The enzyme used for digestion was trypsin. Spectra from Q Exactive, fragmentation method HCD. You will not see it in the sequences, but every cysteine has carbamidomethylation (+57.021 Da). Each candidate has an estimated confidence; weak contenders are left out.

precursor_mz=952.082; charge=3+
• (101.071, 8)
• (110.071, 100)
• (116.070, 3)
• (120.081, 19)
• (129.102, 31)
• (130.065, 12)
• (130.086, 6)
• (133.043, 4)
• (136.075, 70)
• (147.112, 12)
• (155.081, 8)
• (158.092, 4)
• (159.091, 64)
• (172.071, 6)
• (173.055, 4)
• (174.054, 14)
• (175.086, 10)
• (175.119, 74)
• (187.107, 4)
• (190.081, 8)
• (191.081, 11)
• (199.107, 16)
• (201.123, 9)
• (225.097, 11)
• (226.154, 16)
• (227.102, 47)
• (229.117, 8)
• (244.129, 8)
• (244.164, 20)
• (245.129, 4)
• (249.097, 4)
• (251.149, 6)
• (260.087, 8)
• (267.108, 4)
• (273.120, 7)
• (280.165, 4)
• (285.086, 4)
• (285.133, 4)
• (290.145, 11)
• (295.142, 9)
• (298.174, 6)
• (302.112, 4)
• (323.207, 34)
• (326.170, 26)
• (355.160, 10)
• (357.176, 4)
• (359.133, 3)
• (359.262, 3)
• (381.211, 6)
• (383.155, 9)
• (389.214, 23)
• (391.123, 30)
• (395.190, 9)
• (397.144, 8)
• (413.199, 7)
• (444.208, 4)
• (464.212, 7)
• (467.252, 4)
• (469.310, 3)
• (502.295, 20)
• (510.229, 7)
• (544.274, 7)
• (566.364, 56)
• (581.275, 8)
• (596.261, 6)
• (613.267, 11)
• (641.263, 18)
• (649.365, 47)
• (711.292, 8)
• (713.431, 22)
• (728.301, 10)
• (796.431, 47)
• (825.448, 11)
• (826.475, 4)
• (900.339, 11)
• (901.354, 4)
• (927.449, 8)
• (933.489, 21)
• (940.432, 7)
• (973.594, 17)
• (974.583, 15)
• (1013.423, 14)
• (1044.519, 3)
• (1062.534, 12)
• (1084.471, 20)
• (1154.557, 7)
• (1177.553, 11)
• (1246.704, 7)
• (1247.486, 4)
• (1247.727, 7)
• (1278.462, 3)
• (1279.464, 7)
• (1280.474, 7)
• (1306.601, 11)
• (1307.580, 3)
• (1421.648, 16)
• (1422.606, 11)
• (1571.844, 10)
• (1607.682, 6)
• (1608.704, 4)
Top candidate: DGW[Dioxidation]LHSGDIAYWDEDEHFFIVDR, toss-up, 45%; DGW[Dioxidation]LHSGDLAYWDEDEHFFIVDR, toss-up, 45%
I/L variants: identical fragment masses.
Measured neutral mass: 2853.224 Da
Peak identities (best match): 110.071 [imm H] | 175.119 [y1] | 136.075 [imm Y] | 159.091 [imm W] | 649.365 [y5] | 796.431 [y6] | 391.123 [b3] | 389.214 [y3] | 933.489 [y7] | 502.295 [y4] | 1084.471 [b10] | 120.081 [imm F] | 641.263 [b5] | 1421.648 [y11] | 1013.423 [b9] | 1062.534 [y8] | 1306.601 [y10] | 1177.553 [y9] | 613.267 [a5] | 290.145 [y2] | 225.097 [internal-HS] | 900.339 [b8] | 728.301 [b6] | 201.123 [internal-DI-CO] | 295.142 [internal-FF] | 229.117 [internal-DI] | 260.087 [internal-SGD] | 397.144 [internal-HSGD] | 273.120 [y2-NH3] | 251.149 [internal-LH] | 1607.682 [y12] | 173.055 [b2] | 302.112 [internal-WD] | 285.133 [internal-HF] | 267.108 [internal-EH] | 357.176 [internal-GDIA] | 158.092 [y1-NH3] | 249.097 [internal-EH-H2O] | 467.252 [y7++] | 1044.519 [y8-H2O]